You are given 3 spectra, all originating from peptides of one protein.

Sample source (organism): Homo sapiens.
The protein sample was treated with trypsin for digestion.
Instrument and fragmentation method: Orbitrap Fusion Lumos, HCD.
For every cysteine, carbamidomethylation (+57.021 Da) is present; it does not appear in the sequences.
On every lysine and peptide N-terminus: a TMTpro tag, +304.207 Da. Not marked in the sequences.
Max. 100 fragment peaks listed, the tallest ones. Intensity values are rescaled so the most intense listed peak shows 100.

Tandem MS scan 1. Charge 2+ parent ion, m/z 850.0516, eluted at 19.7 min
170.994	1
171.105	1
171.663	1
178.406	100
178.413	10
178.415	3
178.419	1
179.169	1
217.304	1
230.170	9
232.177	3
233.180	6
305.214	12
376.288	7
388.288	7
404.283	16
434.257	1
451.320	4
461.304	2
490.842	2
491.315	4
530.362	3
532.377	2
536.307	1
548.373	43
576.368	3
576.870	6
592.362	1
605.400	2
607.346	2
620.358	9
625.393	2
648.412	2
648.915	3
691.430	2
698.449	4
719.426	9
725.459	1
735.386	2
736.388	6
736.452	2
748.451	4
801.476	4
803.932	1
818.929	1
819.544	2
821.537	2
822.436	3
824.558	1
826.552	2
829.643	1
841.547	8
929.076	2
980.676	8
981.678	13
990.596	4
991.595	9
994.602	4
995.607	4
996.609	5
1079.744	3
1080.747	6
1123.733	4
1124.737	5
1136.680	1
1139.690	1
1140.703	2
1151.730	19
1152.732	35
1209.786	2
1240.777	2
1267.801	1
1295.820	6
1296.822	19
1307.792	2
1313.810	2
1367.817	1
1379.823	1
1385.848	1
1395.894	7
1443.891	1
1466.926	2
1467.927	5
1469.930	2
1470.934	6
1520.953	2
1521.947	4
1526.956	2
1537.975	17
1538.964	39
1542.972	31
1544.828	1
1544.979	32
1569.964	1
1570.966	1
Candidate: VSEVKPK
ID confidence: 0.99
Annotation:
* 305.21 = intact tag
* 376.29 = a1
* 404.28 = b1
* 451.32 = y1
* 491.32 = b2
* 530.36 = y2-H2O
* 548.37 = y2
* 576.37 = b5 2+
* 592.36 = a3
* 620.36 = b3
* 648.41 = y6 2+
* 691.43 = a4
* 719.43 = b4
* 748.45 = int(SEVK)
* 980.68 = y3
* 1079.74 = y4
* 1123.73 = a5
* 1124.74 = a5 13C
* 1151.73 = b5
* 1295.82 = y6

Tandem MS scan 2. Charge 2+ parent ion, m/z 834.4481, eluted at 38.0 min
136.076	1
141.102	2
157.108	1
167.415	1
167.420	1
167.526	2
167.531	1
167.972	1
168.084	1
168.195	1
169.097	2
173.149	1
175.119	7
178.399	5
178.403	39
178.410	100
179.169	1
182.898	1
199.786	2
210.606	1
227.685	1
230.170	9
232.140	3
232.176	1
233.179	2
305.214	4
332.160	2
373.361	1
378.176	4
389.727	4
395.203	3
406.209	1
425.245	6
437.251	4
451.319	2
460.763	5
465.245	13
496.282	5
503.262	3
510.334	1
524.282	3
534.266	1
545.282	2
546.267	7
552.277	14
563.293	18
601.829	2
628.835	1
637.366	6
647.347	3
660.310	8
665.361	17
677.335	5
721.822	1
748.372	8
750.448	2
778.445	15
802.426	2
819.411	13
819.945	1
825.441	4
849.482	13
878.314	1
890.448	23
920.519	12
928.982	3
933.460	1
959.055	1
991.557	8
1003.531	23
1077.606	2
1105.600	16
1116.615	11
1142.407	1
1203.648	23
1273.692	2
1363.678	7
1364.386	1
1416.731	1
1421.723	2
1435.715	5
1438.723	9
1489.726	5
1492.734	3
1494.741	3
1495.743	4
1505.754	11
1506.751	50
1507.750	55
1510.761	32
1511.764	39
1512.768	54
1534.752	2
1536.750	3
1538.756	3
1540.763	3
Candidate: CSILAAANPAYGR
ID confidence: 0.99
Annotation:
* 136.08 = Y immonium
* 157.11 = y1-H2O
* 175.12 = y1
* 232.14 = y2
* 305.21 = intact tag
* 332.16 = int(PAY)
* 378.18 = y3-NH3
* 395.20 = y3
* 437.25 = a1
* 465.25 = b1
* 524.28 = a2
* 534.27 = b2-H2O
* 546.27 = y5-NH3
* 552.28 = b2
* 563.29 = y5
* 637.37 = a3
* 647.35 = b3-H2O
* 660.31 = y6-NH3
* 665.36 = b3
* 677.34 = y6
* 748.37 = y7
* 750.45 = a4
* 778.45 = b4
* 819.41 = y8
* 825.44 = prec-H2O 2+
* 849.48 = b5
* 890.45 = y9
* 920.52 = b6
* 991.56 = b7
* 1003.53 = y10
* 1077.61 = a8
* 1105.60 = b8
* 1116.62 = y11
* 1203.65 = y12
* 1273.69 = b10

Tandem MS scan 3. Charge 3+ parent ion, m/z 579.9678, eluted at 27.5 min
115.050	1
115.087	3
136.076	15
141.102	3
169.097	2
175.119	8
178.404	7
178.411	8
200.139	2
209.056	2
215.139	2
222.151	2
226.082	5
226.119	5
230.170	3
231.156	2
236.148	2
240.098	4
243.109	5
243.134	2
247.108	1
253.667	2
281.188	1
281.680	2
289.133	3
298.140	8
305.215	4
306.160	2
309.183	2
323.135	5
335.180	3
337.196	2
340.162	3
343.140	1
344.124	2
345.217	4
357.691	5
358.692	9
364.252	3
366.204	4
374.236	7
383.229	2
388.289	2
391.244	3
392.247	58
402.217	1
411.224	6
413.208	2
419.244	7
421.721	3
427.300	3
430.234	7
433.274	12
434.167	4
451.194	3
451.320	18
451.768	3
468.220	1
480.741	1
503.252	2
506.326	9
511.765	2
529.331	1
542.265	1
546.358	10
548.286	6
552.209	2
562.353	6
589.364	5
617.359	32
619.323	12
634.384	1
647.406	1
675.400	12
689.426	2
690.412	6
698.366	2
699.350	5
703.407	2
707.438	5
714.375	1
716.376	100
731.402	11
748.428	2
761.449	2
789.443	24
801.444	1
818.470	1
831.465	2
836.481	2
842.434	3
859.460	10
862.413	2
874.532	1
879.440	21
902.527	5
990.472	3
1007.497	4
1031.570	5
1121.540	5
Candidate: SPQNQYPAELMR
ID confidence: 0.99
Annotation:
* 136.08 = Y immonium
* 141.10 = int(PA-CO)
* 169.10 = int(PA)
* 175.12 = y1
* 215.14 = int(EL-CO)
* 226.12 = int(PQ)
* 243.11 = int(QN)
* 243.13 = int(EL)
* 289.13 = y2-NH3
* 298.14 = int(PAE)
* 305.22 = intact tag
* 306.16 = y2
* 340.16 = int(PQN)
* 358.69 = y6 2+
* 364.25 = a1
* 392.25 = b1
* 402.22 = y3-NH3
* 411.22 = int(PAEL)
* 419.24 = y3
* 468.22 = int(PQNQ)
* 542.27 = int(PAELM)
* 548.29 = y4
* 589.36 = a3
* 617.36 = b3
* 619.32 = y5
* 698.37 = y6-H2O
* 699.35 = y6-NH3
* 703.41 = a4
* 714.38 = b4-NH3
* 716.38 = y6
* 731.40 = b4
* 831.47 = a5
* 842.43 = b5-NH3
* 859.46 = b5
* 862.41 = y7-NH3
* 879.44 = y7
* 990.47 = y8-NH3
* 1007.50 = y8
* 1121.54 = y9

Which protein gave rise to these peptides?
DNA replication licensing factor MCM7 (MCM7, P33993).

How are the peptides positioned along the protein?
SPQNQYPAELMR (121-132), VSEVKPK (170-176), CSILAAANPAYGR (482-494).

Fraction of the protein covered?
They cover 4% of the protein, 32 of its 719 residues.